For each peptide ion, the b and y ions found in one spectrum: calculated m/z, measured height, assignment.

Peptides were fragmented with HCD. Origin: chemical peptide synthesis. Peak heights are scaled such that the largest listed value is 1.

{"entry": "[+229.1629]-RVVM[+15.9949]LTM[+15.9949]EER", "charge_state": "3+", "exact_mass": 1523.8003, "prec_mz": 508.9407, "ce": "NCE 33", "mass": [304.162,175.119,611.330,473.291,675.852,546.809,366.225,580.240,681.287,193.639,433.204,341.147,422.767,243.174,292.708,794.371,386.271,397.689,584.408], "rel_int": [1.00,0.47,0.32,0.14,0.11,0.10,0.09,0.07,0.07,0.05,0.05,0.04,0.04,0.03,0.03,0.03,0.01,0.01,0.01], "assignment": ["y2","y1","b8++","b6++","b9++","b7++","b4++","y4","y5","b1++","y3","y5++","b5++","b2++","b3++","y6","b1","y6++","b3"]}

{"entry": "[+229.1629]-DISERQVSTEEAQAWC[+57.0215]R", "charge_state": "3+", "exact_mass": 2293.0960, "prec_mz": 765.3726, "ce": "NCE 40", "mass": [175.119,345.197,752.378,674.356,415.732,687.857,545.313,458.281,1237.527,787.897,975.460,791.362,851.926,335.150,920.404,592.266,830.457,521.229,261.118,887.444,1150.495,1049.447,1336.595,720.325,572.812,1060.499,529.296], "rel_int": [1.00,0.73,0.52,0.31,0.29,0.27,0.26,0.25,0.25,0.23,0.23,0.21,0.20,0.17,0.16,0.13,0.12,0.11,0.10,0.10,0.09,0.08,0.08,0.07,0.06,0.06,0.05], "assignment": ["y1","b1","b11++","b4","b5++","b10++","b3","b2","y10","b12++","y16++","y6","b13++","y2","y7","y4","b5","y3","y3++","b14++","y9","y8","y11","y5","b8++","b16++","b7++"]}

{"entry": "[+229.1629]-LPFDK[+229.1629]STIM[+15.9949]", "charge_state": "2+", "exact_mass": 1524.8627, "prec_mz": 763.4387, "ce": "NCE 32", "mass": [343.254,680.916,1183.623,624.374,702.402,824.475,592.315,573.850,530.334,166.053,587.375,939.502,279.137,440.307,1086.570,1059.660,1146.692], "rel_int": [1.00,0.58,0.48,0.39,0.38,0.16,0.14,0.09,0.07,0.03,0.03,0.03,0.02,0.02,0.02,0.01,0.01], "assignment": ["b1","b8++","y8","b7++","b4","y5","y8++","b6++","b5++","y1","b3","y6","y2","b2","y7","b5","b6"]}